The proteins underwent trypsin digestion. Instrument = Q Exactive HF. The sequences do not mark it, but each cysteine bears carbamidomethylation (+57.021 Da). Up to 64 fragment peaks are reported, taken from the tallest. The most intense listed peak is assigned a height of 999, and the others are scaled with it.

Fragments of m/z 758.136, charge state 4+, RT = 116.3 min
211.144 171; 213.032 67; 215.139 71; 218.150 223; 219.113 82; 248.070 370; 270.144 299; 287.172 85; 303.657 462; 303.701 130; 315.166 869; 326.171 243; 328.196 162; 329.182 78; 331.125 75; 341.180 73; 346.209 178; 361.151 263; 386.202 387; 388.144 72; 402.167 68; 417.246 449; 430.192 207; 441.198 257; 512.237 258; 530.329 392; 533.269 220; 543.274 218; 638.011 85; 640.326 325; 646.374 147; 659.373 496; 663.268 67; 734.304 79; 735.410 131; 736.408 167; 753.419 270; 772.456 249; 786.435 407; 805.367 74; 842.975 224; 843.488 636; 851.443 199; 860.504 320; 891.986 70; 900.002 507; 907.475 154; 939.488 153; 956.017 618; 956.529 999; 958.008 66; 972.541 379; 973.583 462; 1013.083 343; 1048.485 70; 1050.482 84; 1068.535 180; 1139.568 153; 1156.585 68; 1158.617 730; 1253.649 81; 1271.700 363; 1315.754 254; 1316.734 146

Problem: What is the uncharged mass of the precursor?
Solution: The m/z less the proton mass (1.00728), all multiplied by 4, is 3028.515 Da.

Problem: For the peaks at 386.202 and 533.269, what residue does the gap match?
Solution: Difference 147.067, in line with phenylalanine (F) (residue mass 147.068).

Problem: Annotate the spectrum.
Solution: 211.144 = internal PL; 218.150 = y2; 219.113 = internal AF; 287.172 = a3; 315.166 = b3; 326.171 = internal PLD; 328.196 = y3-H2O; 329.182 = y3-NH3; 331.125 = internal QSD; 346.209 = y3; 386.202 = b4; 388.144 = internal GQSD; 417.246 = y4; 430.192 = internal DDAK; 441.198 = internal PLDD; 512.237 = internal PLDDA; 530.329 = y5; 533.269 = b5; 640.326 = internal PLDDAK; 659.373 = y6; 772.456 = y7; 843.488 = y8; 956.017 = y17²⁺; 972.541 = y9; 1156.585 = y21²⁺; 1158.617 = y10; 1271.700 = y11

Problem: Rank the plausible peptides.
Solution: SNIAFGQSDQAPLDDAKIWEALELAQAK - 99%

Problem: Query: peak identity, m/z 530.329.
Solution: That peak, m/z 530.329, is y5: the last 5 residues (LAQAK), charge 1+.

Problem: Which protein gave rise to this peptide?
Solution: ABC transporter ATP-binding protein (IGS65_003585, A0AAX1K4C0), residues 444 to 471.

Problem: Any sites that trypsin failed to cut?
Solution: 1 skipped, after K17.